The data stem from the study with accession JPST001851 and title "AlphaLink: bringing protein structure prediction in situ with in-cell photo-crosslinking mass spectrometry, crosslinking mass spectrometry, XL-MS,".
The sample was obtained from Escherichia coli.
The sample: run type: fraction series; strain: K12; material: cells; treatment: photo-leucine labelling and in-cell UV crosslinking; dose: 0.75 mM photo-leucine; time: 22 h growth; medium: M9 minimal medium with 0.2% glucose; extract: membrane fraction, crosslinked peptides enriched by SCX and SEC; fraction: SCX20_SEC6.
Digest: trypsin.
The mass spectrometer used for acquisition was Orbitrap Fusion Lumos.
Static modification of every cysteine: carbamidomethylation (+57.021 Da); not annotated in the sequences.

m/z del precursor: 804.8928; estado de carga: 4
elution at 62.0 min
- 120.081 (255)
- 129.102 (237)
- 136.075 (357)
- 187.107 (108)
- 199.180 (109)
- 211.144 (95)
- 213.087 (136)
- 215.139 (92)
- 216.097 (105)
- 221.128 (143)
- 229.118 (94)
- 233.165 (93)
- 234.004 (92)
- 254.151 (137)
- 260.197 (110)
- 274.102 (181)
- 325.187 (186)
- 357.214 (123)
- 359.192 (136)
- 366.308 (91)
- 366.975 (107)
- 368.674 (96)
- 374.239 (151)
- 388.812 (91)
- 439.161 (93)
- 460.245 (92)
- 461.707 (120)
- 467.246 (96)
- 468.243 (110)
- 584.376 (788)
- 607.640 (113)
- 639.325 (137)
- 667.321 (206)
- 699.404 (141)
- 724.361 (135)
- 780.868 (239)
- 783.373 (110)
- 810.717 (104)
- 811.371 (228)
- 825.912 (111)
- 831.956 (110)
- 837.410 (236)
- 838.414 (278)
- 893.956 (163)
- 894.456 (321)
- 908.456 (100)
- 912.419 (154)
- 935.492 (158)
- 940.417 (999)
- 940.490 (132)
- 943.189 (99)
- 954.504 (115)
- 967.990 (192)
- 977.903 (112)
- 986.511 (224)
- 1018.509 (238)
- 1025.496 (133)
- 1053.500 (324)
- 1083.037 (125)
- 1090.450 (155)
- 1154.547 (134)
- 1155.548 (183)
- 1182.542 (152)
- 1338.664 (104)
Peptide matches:
* RAEYFSGELETFLLM(+15.99)ARDEQDDPLNLK: 90%
Monoisotopic mass: 3215.5445 Da | Intensity explained: 59% | Backbone bonds with an ion: 12 of 26 | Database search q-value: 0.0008 | Precursor neutral mass: 3215.542 Da | Order taken from the database: R1-F5, S6-G7, T11-F12, M15-D21, P23-L24, L26-K27
Marked peaks:
| m/z | ion |
|---|---|
| 120.081 | imm. F |
| 129.102 | y(1)-H2O+ |
| 136.075 | imm. Y |
| 211.144 | internal PL |
| 213.087 | internal DP |
| 260.197 | y(2)+ |
| 274.102 | internal SGE |
| 325.187 | internal PLN |
| 357.214 | y(3)-NH3+ |
| 368.674 | b(6)-H2O++ |
| 374.239 | y(3)+ |
| 461.707 | b(8)-H2O++ |
| 584.376 | y(5)+ |
| 639.325 | a(5)+ |
| 667.321 | b(5)+ |
| 699.404 | y(6)+ |
| 780.868 | y(13)++ |
| 783.373 | a(7)+ |
| 811.371 | b(7)+ |
| 837.410 | y(14)++ |
| 893.956 | y(15)++ |
| 894.456 | y(15)++ isotope |
| 912.419 | a(8)+ |
| 940.417 | b(8)+ |
| 1053.500 | b(9)+ |
| 1154.547 | a(10)+ |
| 1155.548 | a(10)+ isotope |
| 1182.542 | b(10)+ |